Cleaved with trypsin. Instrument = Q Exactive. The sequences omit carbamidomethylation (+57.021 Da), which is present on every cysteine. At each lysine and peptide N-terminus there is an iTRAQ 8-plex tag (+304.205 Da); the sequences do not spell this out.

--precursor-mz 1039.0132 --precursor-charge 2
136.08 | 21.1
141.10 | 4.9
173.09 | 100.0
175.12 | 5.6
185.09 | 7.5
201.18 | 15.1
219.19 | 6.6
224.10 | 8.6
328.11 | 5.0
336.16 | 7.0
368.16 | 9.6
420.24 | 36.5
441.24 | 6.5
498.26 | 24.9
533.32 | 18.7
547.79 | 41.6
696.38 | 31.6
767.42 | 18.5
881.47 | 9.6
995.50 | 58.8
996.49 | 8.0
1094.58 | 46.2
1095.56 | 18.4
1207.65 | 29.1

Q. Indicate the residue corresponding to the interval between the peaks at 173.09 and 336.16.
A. A residue mass of 163.06, that of tyrosine (Y), matches the observed gap of 163.07.

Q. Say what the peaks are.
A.
  173.09 y2 +PG
  336.16 y3 +Y
  420.24 b1 +D
  533.32 b2 +L
  696.38 b3 +Y
  767.42 b4 +A
  881.47 b5 +N
  995.50 b6 +N
  1094.58 b7 +V
  1207.65 b8 +L
  441.24 int NNVL
  136.08 imm. Y

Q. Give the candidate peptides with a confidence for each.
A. DLYANNVLSGGTTMYPG
Probability correct: 0.99

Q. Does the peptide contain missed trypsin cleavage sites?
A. No missed sites.

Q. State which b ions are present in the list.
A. b1, b2, b3, b4, b5, b6, b7 and b8.